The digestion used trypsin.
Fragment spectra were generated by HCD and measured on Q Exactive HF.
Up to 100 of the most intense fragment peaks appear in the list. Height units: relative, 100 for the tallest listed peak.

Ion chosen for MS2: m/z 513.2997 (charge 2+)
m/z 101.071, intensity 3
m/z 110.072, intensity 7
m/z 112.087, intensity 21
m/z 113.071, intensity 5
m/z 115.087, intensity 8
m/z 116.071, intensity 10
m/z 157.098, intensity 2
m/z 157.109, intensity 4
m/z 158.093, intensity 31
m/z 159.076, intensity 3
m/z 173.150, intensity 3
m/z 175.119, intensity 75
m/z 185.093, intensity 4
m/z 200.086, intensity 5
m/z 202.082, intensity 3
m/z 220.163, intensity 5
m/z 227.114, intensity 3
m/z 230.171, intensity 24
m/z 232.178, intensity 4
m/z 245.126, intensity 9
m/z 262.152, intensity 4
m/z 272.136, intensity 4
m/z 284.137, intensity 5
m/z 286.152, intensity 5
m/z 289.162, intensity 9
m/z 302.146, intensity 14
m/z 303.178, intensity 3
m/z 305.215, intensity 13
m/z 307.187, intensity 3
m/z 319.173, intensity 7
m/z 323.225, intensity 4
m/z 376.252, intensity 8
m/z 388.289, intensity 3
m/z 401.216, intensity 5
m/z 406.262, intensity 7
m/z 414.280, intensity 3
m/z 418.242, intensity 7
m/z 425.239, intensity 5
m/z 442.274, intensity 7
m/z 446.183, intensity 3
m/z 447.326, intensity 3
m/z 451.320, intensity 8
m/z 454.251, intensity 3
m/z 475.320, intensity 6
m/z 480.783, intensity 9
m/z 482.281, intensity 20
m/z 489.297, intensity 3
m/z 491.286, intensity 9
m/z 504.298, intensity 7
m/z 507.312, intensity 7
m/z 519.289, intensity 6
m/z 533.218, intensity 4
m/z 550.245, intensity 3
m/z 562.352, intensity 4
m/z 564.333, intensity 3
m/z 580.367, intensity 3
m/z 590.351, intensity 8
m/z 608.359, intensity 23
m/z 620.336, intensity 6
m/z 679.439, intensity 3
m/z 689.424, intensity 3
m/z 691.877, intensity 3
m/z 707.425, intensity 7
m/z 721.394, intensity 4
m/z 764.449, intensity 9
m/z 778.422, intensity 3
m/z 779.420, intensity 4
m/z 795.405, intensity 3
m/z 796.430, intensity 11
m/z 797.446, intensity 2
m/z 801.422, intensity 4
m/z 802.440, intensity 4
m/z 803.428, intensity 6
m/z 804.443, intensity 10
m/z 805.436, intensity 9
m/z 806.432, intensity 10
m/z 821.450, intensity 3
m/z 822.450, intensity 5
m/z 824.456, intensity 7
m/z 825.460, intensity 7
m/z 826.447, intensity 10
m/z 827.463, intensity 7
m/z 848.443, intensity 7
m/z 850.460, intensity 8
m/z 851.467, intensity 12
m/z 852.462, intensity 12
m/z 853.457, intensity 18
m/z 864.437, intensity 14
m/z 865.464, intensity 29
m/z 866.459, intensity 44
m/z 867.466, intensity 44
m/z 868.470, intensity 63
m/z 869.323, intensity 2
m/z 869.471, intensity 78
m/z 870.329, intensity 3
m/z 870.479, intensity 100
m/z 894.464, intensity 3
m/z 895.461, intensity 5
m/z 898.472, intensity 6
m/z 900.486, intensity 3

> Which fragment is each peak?
112.087 = immonium R-NH3; 157.109 = y1-H2O; 158.093 = y1-NH3; 175.119 = y1; 245.126 = y2-NH3; 262.152 = y2; 302.146 = y3-NH3; 305.215 = whole tag; 319.173 = y3; 401.216 = y4-NH3; 406.262 = b1; 418.242 = y4; 489.297 = b2-H2O; 504.298 = p-H2O++; 507.312 = b2; 519.289 = y5; 580.367 = a3; 590.351 = b3-H2O; 608.359 = b3; 620.336 = y6; 689.424 = b4-H2O; 707.425 = b4; 764.449 = b5

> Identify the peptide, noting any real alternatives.
[TMTpro]-TTTVGSR
Confidence in the match: secure, 99%

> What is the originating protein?
E3 ubiquitin-protein ligase BRE1-like 2 (HUB2, Q9C895), residues 432 to 438 (not unique: other genes encoding it, 3).

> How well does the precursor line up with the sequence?
The theoretical m/z is 513.2992, which gives an error of +1.1 ppm.